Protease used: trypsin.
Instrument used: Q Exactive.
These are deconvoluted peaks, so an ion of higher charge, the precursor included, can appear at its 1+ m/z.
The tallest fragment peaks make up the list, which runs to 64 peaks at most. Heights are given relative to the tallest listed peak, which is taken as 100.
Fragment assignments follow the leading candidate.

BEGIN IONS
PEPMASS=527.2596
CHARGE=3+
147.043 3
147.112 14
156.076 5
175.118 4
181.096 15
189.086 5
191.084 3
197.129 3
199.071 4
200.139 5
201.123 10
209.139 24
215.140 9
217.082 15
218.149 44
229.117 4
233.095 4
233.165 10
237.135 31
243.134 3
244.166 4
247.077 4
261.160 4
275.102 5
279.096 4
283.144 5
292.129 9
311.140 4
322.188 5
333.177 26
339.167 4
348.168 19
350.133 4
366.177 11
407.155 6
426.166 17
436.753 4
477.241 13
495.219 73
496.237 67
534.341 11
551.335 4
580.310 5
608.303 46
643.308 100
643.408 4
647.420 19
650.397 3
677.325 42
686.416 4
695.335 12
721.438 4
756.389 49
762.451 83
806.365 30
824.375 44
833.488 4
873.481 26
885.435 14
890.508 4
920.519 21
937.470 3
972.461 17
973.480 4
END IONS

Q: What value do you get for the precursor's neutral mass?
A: It comes to 1578.757 Da, via (m/z − 1.00728) × 3.

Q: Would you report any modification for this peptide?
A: No modifications to list.

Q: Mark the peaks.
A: 147.112 [y1], 189.086 [int(SE-CO)], 199.071 [int(SE-H2O)], 200.139 [y2-H2O], 201.123 [y2-NH3], 209.139 [a2], 215.140 [int(EI-CO)], 217.082 [int(SE)], 218.149 [y2], 229.117 [int(VE)], 233.165 [int(LF-CO)], 237.135 [b2], 243.134 [int(EI)], 261.160 [int(LF)], 279.096 [int(YD)], 283.144 [int(FY-CO)], 311.140 [int(FY)], 333.177 [y3], 339.167 [b6-H2O^2], 348.168 [b6^2], 350.133 [int(YDA)], 366.177 [b3], 426.166 [int(FYD)], 495.219 [b4], 496.237 [y4], 580.310 [a5], 608.303 [b5], 643.308 [y5], 677.325 [b6-H2O], 695.335 [b6], 756.389 [y6], 806.365 [b7-H2O], 824.375 [b7], 885.435 [y7], 937.470 [b8], 972.461 [y8]

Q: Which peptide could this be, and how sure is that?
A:
  HVEEISELFYDAK, probability 99%

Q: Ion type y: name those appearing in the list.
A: y1, y2, y3, y4, y5, y6, y7 and y8.

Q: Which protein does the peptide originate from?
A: RuvB-like 1 (RUVBL1, Q9Y265), residues 429 to 441.

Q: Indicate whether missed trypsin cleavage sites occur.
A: None present.

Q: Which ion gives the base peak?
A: At m/z 643.308 the ion is y5, which denotes the last 5 residues (FYDAK), charge 1+.